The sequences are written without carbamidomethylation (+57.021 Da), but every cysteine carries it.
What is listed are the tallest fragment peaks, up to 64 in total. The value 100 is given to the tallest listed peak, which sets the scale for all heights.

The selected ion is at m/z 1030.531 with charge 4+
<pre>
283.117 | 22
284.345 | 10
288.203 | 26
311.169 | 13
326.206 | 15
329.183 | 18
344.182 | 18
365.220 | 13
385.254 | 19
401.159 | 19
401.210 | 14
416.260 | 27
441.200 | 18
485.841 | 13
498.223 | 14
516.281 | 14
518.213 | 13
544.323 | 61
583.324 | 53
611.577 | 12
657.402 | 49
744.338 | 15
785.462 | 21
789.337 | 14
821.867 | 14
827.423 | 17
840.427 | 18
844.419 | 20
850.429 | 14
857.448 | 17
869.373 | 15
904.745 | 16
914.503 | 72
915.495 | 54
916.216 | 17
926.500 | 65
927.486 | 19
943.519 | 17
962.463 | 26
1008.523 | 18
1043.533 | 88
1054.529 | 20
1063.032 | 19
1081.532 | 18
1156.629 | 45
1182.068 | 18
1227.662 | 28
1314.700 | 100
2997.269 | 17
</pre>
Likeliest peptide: QSLEASLAETEGRYCVQLSQIQAQISALEEQLQQIR selected as M+1 - probable
Elemental formula: C174H289N51O62S; Calculated monoisotopic mass: 4117.0750 Da; Matched intensity: 37%; Backbone bonds with an ion: 10 of 35; Protein's organism: Homo sapiens; Order not fixed by the main ion series: Q1-L3, E4-I25, L28-E29, I35-R36
Marked peaks: 1314.70 (y11), 914.50 (y7), 544.32 (y4), 657.40 (y5), 1156.63 (y9), 1227.66 (y10), 416.26 (y3), 288.20 (y2), 785.46 (y6), 329.18 (b3), 441.20 (b4-NH3), 311.17 (b3-H2O)

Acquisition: Organism: Homo sapiens. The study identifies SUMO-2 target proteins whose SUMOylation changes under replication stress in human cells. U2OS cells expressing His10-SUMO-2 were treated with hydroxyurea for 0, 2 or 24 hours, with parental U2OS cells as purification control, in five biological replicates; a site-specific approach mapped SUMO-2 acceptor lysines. Enzyme: trypsin. Fragmentation method: HCD.